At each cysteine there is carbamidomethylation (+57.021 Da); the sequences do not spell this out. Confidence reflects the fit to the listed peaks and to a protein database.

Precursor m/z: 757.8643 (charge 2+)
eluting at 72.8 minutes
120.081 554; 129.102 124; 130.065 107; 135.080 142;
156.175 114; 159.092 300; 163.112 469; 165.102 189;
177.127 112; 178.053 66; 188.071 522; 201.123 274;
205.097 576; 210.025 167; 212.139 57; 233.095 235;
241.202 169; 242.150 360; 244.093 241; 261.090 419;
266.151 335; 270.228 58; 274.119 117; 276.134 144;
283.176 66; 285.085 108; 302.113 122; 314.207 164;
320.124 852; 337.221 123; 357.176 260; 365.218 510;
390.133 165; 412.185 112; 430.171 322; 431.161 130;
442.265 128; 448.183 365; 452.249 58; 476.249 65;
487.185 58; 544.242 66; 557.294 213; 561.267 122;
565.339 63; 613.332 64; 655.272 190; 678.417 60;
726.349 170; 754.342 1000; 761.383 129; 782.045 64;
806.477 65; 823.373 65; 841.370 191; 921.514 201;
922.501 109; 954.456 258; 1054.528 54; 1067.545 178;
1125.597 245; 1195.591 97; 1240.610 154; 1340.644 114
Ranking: {"MEEPPAVSLLQDW": "near certain"}
Mods: none
Precursor error: +1.2 ppm
Explained intensity: 64%
Cleavages seen: 10 of 12
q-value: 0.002
Protein match: Spindlin interactor and repressor of chromatin-binding protein (SPINDOC, Q9BUA3)
Location: 330-342
Organism: Homo sapiens
Residues whose order the peaks leave open: M1-E2, P5-A6
Matched peaks:
159.09	immonium W
201.12	internal SL
205.10	y1
233.10	a2
242.15	internal LQ
244.09	internal QD
261.09	b2
266.15	internal PPA
302.11	y2-H2O
314.21	internal SLL
320.12	y2
357.18	internal LQD
365.22	internal PPAV
390.13	b3
430.17	y3-H2O
431.16	y3-NH3
442.27	internal SLLQ
448.18	y3
452.25	internal PPAVS
487.19	b4
544.24	y4-NH3
561.27	y4
655.27	b6
726.35	a7
754.34	b7
761.38	y6
823.37	b8-H2O
841.37	b8
954.46	b9
1067.55	b10
1125.60	y10
1195.59	b11

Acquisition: The sample was taken from Homo sapiens. Sample conditions: strain: HEK293T; material: cells; genotype: FLAG-KAP1 overexpression. The sample was digested using trypsin. Fragmentation by HCD; spectra measured on Q Exactive.